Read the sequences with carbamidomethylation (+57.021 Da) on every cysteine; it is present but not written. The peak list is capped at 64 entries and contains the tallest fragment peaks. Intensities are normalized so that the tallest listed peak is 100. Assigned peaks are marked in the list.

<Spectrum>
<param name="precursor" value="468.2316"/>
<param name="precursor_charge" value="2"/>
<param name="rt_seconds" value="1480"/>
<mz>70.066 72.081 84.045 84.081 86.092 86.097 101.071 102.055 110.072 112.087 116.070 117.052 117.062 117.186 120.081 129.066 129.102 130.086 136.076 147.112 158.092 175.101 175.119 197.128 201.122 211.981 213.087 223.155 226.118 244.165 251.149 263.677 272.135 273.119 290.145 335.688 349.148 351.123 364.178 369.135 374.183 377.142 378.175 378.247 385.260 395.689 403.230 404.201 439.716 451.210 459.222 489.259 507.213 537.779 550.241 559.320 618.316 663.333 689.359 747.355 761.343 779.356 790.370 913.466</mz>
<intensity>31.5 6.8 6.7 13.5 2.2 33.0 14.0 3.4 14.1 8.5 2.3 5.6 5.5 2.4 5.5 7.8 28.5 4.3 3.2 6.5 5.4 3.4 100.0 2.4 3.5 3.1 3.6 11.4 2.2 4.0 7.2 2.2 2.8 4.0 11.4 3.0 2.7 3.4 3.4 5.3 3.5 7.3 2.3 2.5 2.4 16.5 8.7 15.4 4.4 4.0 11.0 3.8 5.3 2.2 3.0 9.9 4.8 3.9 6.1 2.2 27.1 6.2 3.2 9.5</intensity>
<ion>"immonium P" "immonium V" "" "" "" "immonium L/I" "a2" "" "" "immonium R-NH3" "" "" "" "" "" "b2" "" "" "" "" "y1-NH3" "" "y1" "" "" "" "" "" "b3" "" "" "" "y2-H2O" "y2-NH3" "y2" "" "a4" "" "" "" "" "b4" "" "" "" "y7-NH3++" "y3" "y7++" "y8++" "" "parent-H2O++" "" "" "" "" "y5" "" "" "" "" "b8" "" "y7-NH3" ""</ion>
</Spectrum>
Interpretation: GAPEGVIDR, carrying a sodium ion in place of a proton (+21.982 Da) at an undetermined site [90%]

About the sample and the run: This sample is of Mus musculus origin. The proteins underwent trypsin digestion. Note that the data were acquired on Q Exactive HF with HCD fragmentation.